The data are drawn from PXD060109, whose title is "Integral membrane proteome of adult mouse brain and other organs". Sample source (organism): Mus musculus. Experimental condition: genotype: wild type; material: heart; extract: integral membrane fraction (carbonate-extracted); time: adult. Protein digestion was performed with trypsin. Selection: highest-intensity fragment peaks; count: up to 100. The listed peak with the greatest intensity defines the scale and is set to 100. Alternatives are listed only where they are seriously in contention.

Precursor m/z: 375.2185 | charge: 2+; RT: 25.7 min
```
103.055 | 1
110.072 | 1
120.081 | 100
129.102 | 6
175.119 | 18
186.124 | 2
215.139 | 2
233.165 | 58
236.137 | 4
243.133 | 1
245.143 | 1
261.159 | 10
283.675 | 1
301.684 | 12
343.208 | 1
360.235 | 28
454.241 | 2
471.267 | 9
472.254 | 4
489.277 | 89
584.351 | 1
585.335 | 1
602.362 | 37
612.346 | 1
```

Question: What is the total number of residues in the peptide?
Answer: Number of residues: 7.

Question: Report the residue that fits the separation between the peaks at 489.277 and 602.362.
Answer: Taking the difference yields 113.085, in agreement with leucine or isoleucine (L/I), residue mass 113.084.

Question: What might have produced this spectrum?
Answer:
#1 FLVGSAR [highly likely, 90%]

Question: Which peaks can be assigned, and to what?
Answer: {"imm(F)": 120.081, "y5+": 489.277, "a2+": 233.165, "y6+": 602.362, "y1+": 175.119, "y6++": 301.684, "b2+": 261.159, "y5-H2O+": 471.267, "y5-H2O++": 236.137, "y5-NH3+": 472.254, "y6-H2O+": 584.351, "y6-NH3+": 585.335, "y5++": 245.143}

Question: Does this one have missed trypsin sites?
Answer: No missed cleavages.

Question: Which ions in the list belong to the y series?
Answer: y1, y5 and y6.